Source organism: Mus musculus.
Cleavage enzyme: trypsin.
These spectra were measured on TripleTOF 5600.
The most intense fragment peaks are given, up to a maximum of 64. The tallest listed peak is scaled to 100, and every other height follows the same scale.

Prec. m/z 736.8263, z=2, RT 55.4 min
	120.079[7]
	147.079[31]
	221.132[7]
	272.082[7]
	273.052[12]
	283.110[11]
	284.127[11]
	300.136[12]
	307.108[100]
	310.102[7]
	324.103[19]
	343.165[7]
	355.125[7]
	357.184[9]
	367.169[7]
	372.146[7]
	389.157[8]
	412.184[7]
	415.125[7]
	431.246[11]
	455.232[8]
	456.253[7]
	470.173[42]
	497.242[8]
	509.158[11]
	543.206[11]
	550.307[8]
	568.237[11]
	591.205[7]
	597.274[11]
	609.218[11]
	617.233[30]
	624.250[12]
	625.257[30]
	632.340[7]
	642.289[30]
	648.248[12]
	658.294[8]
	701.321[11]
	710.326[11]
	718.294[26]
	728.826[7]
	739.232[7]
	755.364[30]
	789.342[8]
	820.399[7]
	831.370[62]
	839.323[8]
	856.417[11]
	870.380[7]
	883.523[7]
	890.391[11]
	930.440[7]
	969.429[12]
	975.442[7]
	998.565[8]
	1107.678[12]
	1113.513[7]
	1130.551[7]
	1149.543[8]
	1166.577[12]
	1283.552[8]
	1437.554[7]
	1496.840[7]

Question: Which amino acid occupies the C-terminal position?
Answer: Glutamine, i.e. Q.

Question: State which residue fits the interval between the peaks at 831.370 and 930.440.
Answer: The observed gap, 99.070, agrees with the residue mass of valine (V), 99.068.

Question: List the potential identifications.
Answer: GNQENVLTFYC[Carbamidomethyl]Q (prob. 0.99)

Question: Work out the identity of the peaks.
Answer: 120.079 [immonium F] | 300.136 [b3+] | 307.108 [y2+] | 324.103 [int(YC[Carbamidomethyl])] | 412.184 [int(TFY)] | 470.173 [y3+] | 543.206 [b5+] | 617.233 [y4+] | 625.257 [b6-NH3+] | 642.289 [b6+] | 718.294 [y5+] | 755.364 [b7+] | 831.370 [y6+] | 856.417 [b8+] | 930.440 [y7+] | 1149.543 [b10-NH3+] | 1283.552 [y10-H2O+]

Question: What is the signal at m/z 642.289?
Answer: The ion observed at m/z 642.289 is b6+. It represents the first 6 residues (GNQENV), charge 1+.

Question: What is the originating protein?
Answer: Solute carrier family 12 member 3 (Slc12a3, P59158), residues 991 to 1002.